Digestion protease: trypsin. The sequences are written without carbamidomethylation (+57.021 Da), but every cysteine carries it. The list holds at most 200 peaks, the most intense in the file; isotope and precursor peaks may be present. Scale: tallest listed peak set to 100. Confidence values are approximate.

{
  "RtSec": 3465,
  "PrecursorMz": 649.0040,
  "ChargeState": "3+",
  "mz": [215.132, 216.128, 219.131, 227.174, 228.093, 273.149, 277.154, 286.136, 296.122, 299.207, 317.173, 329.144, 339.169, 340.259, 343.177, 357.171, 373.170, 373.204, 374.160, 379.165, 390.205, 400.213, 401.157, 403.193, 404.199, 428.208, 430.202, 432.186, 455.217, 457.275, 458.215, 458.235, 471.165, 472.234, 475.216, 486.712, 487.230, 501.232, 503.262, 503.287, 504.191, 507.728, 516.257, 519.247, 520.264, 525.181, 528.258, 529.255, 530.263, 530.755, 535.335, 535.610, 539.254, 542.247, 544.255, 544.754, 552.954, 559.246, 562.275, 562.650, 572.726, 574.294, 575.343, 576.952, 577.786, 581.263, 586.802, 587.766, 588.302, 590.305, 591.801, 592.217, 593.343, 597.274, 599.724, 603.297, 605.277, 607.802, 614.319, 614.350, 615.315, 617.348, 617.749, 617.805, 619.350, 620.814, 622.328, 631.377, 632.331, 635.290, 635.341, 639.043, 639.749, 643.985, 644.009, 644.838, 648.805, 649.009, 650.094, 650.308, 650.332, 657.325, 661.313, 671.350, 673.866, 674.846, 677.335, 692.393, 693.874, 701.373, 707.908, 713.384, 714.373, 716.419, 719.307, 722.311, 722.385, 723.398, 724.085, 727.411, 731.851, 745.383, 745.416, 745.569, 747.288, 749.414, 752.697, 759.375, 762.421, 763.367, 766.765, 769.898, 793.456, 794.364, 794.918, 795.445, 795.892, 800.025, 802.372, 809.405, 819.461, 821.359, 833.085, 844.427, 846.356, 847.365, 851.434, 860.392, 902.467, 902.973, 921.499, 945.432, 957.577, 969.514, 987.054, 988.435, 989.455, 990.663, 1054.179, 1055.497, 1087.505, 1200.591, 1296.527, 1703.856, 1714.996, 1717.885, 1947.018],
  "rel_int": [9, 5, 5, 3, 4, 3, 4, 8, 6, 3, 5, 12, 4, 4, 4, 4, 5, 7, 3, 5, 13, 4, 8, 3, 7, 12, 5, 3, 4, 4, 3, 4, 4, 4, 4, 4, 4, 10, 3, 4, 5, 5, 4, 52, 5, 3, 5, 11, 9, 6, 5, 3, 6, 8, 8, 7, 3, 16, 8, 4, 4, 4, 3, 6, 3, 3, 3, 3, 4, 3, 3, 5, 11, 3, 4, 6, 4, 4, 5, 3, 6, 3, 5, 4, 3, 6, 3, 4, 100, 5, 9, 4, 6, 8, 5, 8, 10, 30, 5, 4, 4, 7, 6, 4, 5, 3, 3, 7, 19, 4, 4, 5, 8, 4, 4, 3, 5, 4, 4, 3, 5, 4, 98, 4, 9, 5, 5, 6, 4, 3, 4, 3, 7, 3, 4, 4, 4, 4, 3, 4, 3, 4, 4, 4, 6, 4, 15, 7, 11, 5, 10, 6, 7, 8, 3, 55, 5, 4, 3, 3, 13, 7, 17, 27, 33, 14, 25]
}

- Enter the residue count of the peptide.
  The peptide has 18 residues.

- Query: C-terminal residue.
  Arginine, R.

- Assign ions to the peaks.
  y5+ 632.331
y6+ 745.416
b10+ 988.435
y4+ 519.247
y15+ 1703.856
y12++ 693.874
b6+ 559.246
b11+ 1087.505
y3+ 390.205
b5+ 428.208
y4-H2O+ 501.232
int(VAD) 286.136
b11++ 544.255
b13++ 657.325
y8+ 957.577
b12+ 1200.591
b11++ M+1 544.754
y5-NH3+ 615.315
y11-H2O++ 620.814
b9++ 430.202
y5-H2O+ 614.319
int(ILL) 340.259
y6-H2O+ 727.411
b8+ 802.372
int(MKDG) 432.186
int(IL) 227.174
b15-NH3++ 769.898
b12-H2O++ 591.801

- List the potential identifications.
  1. AAVADMKDGEVILLENTR, probability 98%